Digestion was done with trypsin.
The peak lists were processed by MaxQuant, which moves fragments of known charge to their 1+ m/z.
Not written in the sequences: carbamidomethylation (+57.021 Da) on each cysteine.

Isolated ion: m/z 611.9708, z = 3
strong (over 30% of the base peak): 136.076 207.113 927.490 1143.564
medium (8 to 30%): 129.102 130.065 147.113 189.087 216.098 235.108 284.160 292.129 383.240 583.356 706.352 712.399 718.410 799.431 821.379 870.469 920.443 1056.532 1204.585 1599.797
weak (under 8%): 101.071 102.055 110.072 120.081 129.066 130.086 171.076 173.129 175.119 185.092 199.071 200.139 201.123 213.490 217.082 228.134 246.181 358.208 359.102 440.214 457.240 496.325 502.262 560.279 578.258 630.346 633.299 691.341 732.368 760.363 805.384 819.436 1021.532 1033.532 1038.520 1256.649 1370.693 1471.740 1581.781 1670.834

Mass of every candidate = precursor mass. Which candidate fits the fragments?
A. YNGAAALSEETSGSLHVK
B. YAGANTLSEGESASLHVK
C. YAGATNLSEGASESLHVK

Candidate C: YAGATNLSEGASESLHVK. The b and y ions that match come to 6 for A, 17 for B and 20 for C.

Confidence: 0.99
Labelled peaks:
mz,ion
147.113,y1+
246.181,y2+
383.240,y3+
496.325,y4+
583.356,y5+
712.399,y6+
799.431,y7+
870.469,y8+
927.490,y9+
1056.532,y10+
1143.564,y11+
1256.649,y12+
1370.693,y13+
1471.740,y14+
1599.797,y16+
1670.834,y17+
235.108,b2+
292.129,b3+
578.258,b6+
691.341,b7+
129.102,y1-H2O+
130.086,y1-NH3+
1038.520,y10-H2O+
1581.781,y16-H2O+
760.363,b8-H2O+
207.113,a2+
101.071,internal AG-CO
129.066,internal AG
173.129,internal LS-CO
189.087,internal SE-CO
199.071,internal SE-H2O
200.139,internal NL-CO
201.123,internal LS
216.098,internal TN
217.082,internal SE
228.134,internal NL
102.055,imm. E
110.072,imm. H
136.076,imm. Y